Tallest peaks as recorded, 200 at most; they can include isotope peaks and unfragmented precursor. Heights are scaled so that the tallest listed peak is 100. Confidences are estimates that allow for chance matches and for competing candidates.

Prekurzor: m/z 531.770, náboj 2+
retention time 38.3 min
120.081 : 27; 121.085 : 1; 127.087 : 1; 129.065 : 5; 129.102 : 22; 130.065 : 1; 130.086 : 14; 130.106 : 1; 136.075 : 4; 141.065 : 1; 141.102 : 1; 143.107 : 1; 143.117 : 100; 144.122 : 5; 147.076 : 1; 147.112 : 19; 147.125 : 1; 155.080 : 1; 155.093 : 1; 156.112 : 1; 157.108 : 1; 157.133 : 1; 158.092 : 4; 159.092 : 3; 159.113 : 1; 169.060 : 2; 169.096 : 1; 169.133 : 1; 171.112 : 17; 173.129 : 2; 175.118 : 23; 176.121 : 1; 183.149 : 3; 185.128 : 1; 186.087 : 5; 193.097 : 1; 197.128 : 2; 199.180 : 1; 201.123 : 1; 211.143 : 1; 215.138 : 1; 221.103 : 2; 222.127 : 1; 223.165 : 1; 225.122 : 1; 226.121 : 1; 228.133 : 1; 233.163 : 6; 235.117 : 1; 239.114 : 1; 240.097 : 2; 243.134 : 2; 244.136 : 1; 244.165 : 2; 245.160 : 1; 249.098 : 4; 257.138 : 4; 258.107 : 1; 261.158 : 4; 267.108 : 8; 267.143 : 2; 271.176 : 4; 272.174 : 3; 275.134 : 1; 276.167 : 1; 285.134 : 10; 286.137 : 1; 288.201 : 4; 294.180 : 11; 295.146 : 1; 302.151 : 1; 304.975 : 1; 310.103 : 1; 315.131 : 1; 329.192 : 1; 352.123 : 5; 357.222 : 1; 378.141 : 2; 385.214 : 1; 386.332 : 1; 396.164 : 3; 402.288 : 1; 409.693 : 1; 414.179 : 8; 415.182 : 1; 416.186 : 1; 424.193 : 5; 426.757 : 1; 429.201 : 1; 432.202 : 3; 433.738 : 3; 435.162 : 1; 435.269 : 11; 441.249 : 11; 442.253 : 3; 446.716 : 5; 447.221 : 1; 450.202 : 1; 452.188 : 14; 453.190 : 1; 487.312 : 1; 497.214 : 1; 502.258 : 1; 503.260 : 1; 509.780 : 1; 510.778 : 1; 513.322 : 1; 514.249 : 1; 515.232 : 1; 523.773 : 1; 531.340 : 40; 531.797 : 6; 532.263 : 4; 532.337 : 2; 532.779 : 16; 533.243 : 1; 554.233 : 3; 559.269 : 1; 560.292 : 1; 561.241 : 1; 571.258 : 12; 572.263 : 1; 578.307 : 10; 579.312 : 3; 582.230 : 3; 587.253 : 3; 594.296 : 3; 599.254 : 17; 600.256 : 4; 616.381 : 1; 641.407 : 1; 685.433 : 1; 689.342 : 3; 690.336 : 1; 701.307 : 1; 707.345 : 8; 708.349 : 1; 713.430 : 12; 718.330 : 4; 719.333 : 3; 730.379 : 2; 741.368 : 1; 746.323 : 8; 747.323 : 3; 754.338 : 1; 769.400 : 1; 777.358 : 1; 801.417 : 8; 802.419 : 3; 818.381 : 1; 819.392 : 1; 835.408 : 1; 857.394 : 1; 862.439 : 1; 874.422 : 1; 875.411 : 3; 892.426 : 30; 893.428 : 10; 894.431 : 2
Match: GIGQEHFFK - near certain
Modifications: none
Formula: C50H71N13O13
Theoretical neutral mass: 1061.5294 Da
Backbone bonds with an ion: 8 of 8
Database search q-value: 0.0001
Taxon: Mus musculus
Measured neutral mass: 1061.525 Da
Order not fixed by the main ion series: none
Peaks accounted for: imm(F) at 120.081, imm(F) isotope at 121.085, y1-H2O at 129.102, y1-NH3 at 130.086, y1-H2O isotope at 130.106, a2 at 143.117, a2 isotope at 144.122, y1 at 147.112, GQ-CO internal at 158.092, b2 at 171.112, GQ internal at 186.087, b3 at 228.133, EH-CO internal at 239.114, QE-H2O internal at 240.097, EH-H2O internal at 249.098, HF-CO internal at 257.138, QE internal at 258.107, EH internal at 267.108, HF internal at 285.134, HF internal isotope at 286.137, y2 at 294.180, FF internal at 295.146, GQE internal at 315.131, EHF-H2O internal at 396.164, y6-NH3++ at 409.693, EHF internal at 414.179, EHF internal isotope at 415.182, HFF internal at 432.202, y3 at 441.249, y3 isotope at 442.253, y7++ at 446.716, y7++ isotope at 447.221, b8-NH3++ at 450.202, GQEH internal at 452.188, GQEH internal isotope at 453.190, y8++ at 503.260, EHFF internal at 561.241, y4 at 578.307, y4 isotope at 579.312, y5-H2O at 689.342, y5 at 707.345, y5 isotope at 708.349, y6-NH3 at 818.381, y6-NH3 isotope at 819.392, y6 at 835.408, y7-H2O at 874.422, y7 at 892.426, y7 isotope at 893.428, y7 2nd isotope at 894.431

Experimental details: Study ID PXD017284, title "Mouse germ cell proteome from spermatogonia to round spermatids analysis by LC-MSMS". The sample material stems from Mus musculus. Recorded for this sample: material: male germ cells; fraction: fraction 3. The digestion used trypsin. Acquisition: HCD on Q Exactive HF.